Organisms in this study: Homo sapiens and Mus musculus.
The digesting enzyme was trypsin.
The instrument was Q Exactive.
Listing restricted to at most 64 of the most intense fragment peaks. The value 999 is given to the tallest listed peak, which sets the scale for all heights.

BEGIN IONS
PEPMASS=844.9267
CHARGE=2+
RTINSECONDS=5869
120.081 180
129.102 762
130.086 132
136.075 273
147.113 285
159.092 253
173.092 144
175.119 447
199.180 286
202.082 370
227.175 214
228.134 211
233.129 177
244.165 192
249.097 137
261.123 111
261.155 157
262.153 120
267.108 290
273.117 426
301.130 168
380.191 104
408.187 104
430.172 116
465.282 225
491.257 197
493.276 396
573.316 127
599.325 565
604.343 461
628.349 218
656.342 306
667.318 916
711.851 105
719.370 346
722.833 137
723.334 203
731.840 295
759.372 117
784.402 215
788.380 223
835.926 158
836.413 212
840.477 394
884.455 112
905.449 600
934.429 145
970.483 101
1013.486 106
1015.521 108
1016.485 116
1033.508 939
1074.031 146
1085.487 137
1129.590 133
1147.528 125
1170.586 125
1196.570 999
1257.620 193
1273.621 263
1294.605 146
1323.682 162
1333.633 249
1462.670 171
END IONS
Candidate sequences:
* ILEHYQWDLSAASR (confidence 99%)
Elemental formula: C76H113N21O23
Calculated mass: 1687.8318 Da
Intensity explained: 61%
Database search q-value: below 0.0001
From protein: Non-receptor tyrosine-protein kinase TNK1 (TNK1, Q13470)
Location: 647-660
Species: Homo sapiens
Neutral mass: 1687.839 Da
Fragment matches: 175.119 y1, 262.153 y2, 491.257 y5, 604.343 y6, 719.370 y7, 905.449 y8, 1033.508 y9, 1196.570 y10, 1333.633 y11, 667.318 y11^2, 1462.670 y12, 731.840 y12^2, 788.380 y13^2, 227.175 b2, 493.276 b4, 656.342 b5, 784.402 b6, 970.483 b7, 1016.485 y9-17, 722.833 y12-18^2, 723.334 y12-17^2, 199.180 a2, 465.282 a4, 628.349 a5, 835.926 precursor-18^2, 836.413 precursor-17^2, 249.097 internal EH-18, 267.108 internal EH, 301.130 internal HY, 380.191 internal LEH, 430.172 internal EHY, 136.075 immonium Y, 159.092 immonium W